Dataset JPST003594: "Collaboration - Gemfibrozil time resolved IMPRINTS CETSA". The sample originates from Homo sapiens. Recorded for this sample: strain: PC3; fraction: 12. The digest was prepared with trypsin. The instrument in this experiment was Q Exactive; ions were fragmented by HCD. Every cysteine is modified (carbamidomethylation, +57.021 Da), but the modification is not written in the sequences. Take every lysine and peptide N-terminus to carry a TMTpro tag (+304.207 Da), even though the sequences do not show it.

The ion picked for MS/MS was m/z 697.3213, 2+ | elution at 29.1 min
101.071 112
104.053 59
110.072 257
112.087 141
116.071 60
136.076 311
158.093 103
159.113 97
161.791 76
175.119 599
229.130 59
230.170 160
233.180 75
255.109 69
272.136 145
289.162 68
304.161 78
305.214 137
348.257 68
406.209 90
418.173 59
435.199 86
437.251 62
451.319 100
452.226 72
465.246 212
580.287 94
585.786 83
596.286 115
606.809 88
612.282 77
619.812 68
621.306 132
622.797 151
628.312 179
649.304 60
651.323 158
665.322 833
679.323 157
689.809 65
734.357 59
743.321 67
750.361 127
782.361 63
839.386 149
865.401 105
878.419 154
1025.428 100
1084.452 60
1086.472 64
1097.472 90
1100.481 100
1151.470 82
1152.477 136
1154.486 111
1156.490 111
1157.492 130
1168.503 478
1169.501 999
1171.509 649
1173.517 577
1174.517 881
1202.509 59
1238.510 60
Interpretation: CM(+15.99)MAQYNR (prob. 80%); alternatively CMM(+15.99)AQYNR (prob. 15%)
Measured neutral mass: 1392.628 Da
Annotation (best match): 101.07 immonium Q | 104.05 immonium M | 112.09 immonium R-NH3 | 136.08 immonium Y | 158.09 y1-NH3 | 175.12 y1 | 272.14 y2-NH3 | 289.16 y2 | 305.21 whole tag | 435.20 y3-NH3 | 437.25 a1 | 452.23 y3 | 465.25 b1 | 580.29 y4 | 612.28 b2 | 651.32 y5 | 665.32 prec-CH4SO++ | 679.32 b3-CH4SO | 743.32 b3 | 750.36 b4-CH4SO | 782.36 y6 | 865.40 y7-CH4SO | 878.42 b5-CH4SO | 1202.51 b7-NH3